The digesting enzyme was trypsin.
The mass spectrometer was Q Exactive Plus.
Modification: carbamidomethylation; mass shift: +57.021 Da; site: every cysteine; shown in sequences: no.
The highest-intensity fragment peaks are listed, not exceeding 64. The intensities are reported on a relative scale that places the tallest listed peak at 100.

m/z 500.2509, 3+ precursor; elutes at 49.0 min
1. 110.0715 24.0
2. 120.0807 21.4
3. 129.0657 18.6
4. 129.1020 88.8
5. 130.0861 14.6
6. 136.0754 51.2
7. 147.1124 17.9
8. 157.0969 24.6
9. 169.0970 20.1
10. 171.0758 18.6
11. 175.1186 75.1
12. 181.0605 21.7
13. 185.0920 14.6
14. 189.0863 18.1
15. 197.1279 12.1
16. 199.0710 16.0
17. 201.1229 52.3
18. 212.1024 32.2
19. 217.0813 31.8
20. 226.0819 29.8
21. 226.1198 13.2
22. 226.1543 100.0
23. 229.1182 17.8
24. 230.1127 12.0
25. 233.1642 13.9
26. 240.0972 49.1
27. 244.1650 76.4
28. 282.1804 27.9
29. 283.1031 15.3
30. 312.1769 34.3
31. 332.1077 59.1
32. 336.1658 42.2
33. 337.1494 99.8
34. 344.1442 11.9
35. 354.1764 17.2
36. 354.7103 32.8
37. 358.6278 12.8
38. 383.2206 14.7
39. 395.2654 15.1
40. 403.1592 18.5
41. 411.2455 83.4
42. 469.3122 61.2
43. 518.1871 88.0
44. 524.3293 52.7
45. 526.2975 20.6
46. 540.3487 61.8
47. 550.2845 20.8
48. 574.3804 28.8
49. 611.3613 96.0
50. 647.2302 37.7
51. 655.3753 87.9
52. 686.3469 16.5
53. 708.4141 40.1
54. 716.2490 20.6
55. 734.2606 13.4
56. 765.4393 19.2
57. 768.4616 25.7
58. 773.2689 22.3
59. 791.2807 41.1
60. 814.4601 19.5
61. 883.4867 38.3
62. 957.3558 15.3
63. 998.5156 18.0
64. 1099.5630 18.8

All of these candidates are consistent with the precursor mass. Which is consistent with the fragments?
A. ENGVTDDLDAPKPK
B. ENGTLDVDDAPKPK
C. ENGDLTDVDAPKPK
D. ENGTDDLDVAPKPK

ENGVTDDLDAPKPK, candidate A.

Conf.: near certain
Peak identities:
129.1020	y1-H2O
130.0861	y1-NH3
147.1124	y1
226.0819	b2-H2O
226.1543	y2-H2O
244.1650	y2
283.1031	b3-H2O
332.1077	internal TDD
344.1442	internal DDL
469.3122	y4
540.3487	y5
550.2845	y10(2+)
655.3753	y6
768.4616	y7
883.4867	y8
998.5156	y9
1099.5630	y10